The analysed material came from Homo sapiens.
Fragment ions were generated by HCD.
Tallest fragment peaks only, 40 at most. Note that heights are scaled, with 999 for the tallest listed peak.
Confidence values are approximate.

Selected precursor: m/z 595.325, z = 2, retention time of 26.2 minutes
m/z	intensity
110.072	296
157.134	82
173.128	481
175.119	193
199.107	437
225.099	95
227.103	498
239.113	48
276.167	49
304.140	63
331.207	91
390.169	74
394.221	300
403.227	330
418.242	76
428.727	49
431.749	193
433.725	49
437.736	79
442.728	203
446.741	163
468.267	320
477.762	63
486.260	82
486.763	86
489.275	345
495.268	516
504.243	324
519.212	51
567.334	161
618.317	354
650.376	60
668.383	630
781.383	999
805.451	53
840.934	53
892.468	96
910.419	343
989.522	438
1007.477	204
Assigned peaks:
mz,ion
175.119,y1 +R
331.207,y3 +GV
468.267,y4 +H
567.334,y5 +V
668.383,y6 +T
805.451,y7 +H
403.227,y7^2
892.468,y8 +S
446.741,y8^2
989.522,y9 +P
495.268,y9^2
650.376,y6-H2O
394.221,y7-H2O^2
437.736,y8-H2O^2
486.260,y9-H2O^2
173.128,a2
225.099,int. SH
239.113,int. HT
110.072,imm H
486.763,y9-H2O^2 iso1
Best hit: TVPSHTVHGVR (99%)
Modifications: none
Formula: C51H84N18O15
Theoretical neutral mass: 1188.6364 Da
Source protein: HEPACAM family member 2 (HEPACAM2, A8MVW5)
Protein positions: 35-45
Taxon: Homo sapiens
Observed mass: 1188.635 Da